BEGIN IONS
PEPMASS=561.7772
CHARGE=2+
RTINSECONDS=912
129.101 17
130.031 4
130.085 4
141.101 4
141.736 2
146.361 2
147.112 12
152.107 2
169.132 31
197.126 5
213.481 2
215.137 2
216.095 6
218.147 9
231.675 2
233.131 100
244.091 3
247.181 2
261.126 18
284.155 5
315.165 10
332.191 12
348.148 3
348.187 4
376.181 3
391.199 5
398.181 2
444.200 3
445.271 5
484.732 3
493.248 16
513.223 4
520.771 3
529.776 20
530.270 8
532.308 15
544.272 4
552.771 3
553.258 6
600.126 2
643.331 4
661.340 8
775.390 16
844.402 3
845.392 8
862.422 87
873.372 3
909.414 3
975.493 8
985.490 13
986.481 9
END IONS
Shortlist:
* M[Oxidation]ISNESLNAK - 0.99
Elemental formula: C45H79N13O18S; Monoisotopic mass: 1121.5387 Da; Explained intensity: 72%; Cleavages seen: 9 of 9; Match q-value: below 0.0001; Source protein: Not3 domain-containing protein (ntl-3, G5EFX8); Organism: Caenorhabditis elegans; Order taken from the database: none
Fragment ions: y1-H2O = 129.101, y1-NH3 = 130.085, y1 = 147.112, b2-CH4SO = 197.126, internal-NE-CO = 216.095, y2 = 218.147, a2 = 233.131, internal-NE = 244.091, b2 = 261.126, y3-NH3 = 315.165, y3 = 332.191, y4 = 445.271, p-CH4SO(2+) = 529.776, y5 = 532.308, p-H2O(2+) = 552.771, p-NH3(2+) = 553.258, y6-H2O = 643.331, y6 = 661.340, y7 = 775.390, y8-H2O = 844.402, y8-NH3 = 845.392, y8 = 862.422, y9 = 975.493

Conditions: Organism: Caenorhabditis elegans. Protein digestion was performed with trypsin. Peptides were fragmented with HCD and the spectra were recorded on Orbitrap Exploris 480.